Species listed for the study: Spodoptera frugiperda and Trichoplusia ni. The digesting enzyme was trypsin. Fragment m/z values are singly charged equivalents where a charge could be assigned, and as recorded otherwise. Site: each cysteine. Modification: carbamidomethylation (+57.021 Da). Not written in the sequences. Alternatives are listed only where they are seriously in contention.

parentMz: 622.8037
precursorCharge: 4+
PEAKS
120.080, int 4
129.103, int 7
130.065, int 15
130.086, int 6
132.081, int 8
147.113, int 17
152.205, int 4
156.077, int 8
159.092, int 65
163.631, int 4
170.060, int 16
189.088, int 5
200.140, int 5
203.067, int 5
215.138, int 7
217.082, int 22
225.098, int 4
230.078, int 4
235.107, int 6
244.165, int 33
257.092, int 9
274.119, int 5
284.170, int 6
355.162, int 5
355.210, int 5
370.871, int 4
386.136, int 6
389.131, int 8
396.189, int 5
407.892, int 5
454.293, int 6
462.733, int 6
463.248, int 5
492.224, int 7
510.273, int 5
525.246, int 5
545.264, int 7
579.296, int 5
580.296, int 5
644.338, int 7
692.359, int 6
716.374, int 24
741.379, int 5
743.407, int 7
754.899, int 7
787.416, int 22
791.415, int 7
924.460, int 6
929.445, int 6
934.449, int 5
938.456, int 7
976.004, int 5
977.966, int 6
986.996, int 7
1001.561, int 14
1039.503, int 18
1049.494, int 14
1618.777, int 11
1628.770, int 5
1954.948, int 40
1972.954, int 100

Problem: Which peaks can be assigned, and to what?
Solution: y1 at 147.11 | y2 at 284.17 | y3 at 355.21 | y6 at 716.37 | y7 at 787.42 | y8 at 924.46 | y8 2+ at 462.73 | y9 at 1039.50 | y13 2+ at 741.38 | y14 at 1618.78 | y17 2+ at 938.46 | y18 at 1972.95 | y18 2+ at 987.00 | b2 at 274.12 | y1-H2O at 129.10 | y1-NH3 at 130.09 | y17-H2O 2+ at 929.45 | y18-H2O at 1954.95 | y18-H2O 2+ at 977.97 | internal-SE-CO at 189.09 | internal-TL at 215.14 | internal-SE at 217.08 | internal-PAAD at 355.16 | internal-PAADH at 492.22 | imm(F) at 120.08 | imm(W) at 159.09

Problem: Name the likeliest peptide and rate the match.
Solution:
#1 WSELPAADHVETLN[+0.9840]HAFDVAHK - near certain, 98%

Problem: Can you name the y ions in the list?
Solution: y1, y2, y3, y6, y7, y8, y9, y13, y14, y17 and y18.

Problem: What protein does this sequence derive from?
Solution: Spectrin beta chain, non-erythrocytic 1 isoform X1 (LOC113507246, A0A7E5WZP3, Trichoplusia ni), residues 235 to 256.